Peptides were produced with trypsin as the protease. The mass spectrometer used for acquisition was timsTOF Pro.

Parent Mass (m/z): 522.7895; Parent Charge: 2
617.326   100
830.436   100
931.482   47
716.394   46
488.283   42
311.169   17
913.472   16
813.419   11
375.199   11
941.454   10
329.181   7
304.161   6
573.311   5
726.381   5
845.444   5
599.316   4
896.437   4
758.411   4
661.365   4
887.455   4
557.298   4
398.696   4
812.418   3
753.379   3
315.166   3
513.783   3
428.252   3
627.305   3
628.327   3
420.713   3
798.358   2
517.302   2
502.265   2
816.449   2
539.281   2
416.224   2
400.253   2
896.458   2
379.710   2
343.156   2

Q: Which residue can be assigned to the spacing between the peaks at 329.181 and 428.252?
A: Subtraction gives 99.071, which matches the residue mass of valine (V) (99.068).

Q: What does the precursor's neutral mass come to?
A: 1043.564 Da [(m/z − 1.00728) × 2].

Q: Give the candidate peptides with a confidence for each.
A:
* ITNVELAER (near certain, 99%)

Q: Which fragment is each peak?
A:
617.326	y5
830.436	y7
931.482	y8
716.394	y6
488.283	y4
311.169	b3-H2O
913.472	y8-H2O
813.419	y7-NH3
375.199	y3
329.181	b3
304.161	y2
599.316	y5-H2O
557.298	b5
812.418	y7-H2O
315.166	internal-TNV
513.783	p-H2O²⁺
428.252	b4
539.281	b5-H2O
400.253	a4

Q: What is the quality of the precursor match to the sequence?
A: Error +3.2 ppm vs. calculated m/z 522.7878.

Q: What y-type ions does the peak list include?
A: y2, y3, y4, y5, y6, y7 and y8.